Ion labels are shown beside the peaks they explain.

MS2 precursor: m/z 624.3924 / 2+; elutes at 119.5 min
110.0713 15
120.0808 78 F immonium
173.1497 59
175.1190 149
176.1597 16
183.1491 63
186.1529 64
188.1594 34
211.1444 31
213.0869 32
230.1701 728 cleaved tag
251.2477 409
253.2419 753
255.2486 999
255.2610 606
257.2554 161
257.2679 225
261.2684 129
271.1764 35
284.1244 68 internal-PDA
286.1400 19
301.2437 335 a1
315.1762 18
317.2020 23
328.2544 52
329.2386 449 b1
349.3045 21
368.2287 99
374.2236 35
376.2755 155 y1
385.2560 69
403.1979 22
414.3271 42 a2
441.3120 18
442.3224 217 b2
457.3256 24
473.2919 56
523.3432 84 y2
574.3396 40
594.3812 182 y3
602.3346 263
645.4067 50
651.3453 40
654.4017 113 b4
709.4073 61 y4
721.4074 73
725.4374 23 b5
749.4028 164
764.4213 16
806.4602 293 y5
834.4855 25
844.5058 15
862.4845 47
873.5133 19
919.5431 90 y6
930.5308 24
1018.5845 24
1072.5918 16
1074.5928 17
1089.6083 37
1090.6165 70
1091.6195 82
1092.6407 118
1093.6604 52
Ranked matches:
1. [TMT6plex]-VLPDAFK[TMT6plex]	high
PTMs: a TMT 6/10/11-plex tag on the N-terminus and a TMT 6/10/11-plex tag on K7 | Monoisotopic mass: 1246.7691 Da | Error: +0.9 ppm | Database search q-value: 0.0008 | Observed mass: 1246.770 Da | Residues whose order the peaks leave open: none
Probably co-isolated: [TMT6plex]-SGVEFIPLR (2+), giving y1 175.12, b2 374.22, y3 385.26, b3 473.29, b4 602.33, y5 645.41, b5 749.40, b6 862.48, y7 873.51

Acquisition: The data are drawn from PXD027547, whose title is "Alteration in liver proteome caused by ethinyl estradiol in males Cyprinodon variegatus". This sample is of Cyprinodon variegatus origin. Proteolytic enzyme: trypsin. MS instrument: LTQ Orbitrap Elite.